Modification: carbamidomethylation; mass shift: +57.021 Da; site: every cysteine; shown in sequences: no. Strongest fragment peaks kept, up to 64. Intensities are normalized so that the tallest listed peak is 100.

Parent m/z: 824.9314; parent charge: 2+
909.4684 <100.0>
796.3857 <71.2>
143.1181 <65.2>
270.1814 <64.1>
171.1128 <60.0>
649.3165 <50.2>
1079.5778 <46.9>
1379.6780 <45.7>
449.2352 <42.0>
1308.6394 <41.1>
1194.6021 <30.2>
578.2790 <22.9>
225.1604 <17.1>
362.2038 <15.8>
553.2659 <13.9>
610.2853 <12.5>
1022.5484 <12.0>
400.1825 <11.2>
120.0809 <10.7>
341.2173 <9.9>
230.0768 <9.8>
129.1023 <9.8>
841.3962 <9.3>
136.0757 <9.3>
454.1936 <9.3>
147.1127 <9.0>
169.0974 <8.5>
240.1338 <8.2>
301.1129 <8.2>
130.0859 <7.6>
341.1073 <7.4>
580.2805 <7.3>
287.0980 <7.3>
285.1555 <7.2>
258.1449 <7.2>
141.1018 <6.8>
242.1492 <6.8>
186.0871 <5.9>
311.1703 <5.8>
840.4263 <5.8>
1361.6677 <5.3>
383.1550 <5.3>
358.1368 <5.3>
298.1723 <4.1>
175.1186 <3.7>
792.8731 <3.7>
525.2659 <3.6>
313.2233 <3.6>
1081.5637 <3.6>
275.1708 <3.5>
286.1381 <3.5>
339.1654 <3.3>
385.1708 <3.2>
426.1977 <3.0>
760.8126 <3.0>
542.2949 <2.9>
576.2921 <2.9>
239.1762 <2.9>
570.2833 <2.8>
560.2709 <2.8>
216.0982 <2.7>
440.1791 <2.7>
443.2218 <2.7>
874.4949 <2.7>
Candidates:
1) GIVANDGILFAESSQK, 0.99
PTMs: none; Elemental formula: C72H117N19O25; Monoisotopic mass: 1647.8468 Da; Mass error: +0.9 ppm; Backbone bonds with an ion: 14 of 15; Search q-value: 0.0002; Specificity: one end was not made by the enzyme; Order taken from the database: G1-I2
Explained peaks:
120.08,imm(F)
129.10,y1-H2O
130.09,y1-NH3
143.12,a2
147.11,y1
171.11,b2
186.09,int AN
216.10,int SQ
230.08,int ND
258.14,y2-NH3
270.18,b3
275.17,y2
285.16,int VAN
286.14,int DGI
287.10,int NDG
301.11,int AND
313.22,a4
341.22,b4
358.14,int ANDG
362.20,y3
400.18,int VAND
449.24,y4
542.29,a6
553.27,b6-NH3
560.27,y5-H2O
570.28,b6
578.28,y5
610.29,b7-NH3
649.32,y6
796.39,y7
909.47,y8
1022.55,y9
1079.58,y10
1194.60,y11
1308.64,y12
1361.67,y13-H2O
1379.68,y13

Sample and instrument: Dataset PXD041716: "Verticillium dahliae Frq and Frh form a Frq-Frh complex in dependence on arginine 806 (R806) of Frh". Sample origin: Verticillium dahliae JR2. Conditions of this sample: strain: JR2; material: mycelium; medium: simulated xylem medium; time: 2 days; extract: GFP pull-down eluate. The digesting enzyme was trypsin. Instrument: Q Exactive HF. The peak lists were processed by MaxQuant, which moves fragments of known charge to their 1+ m/z.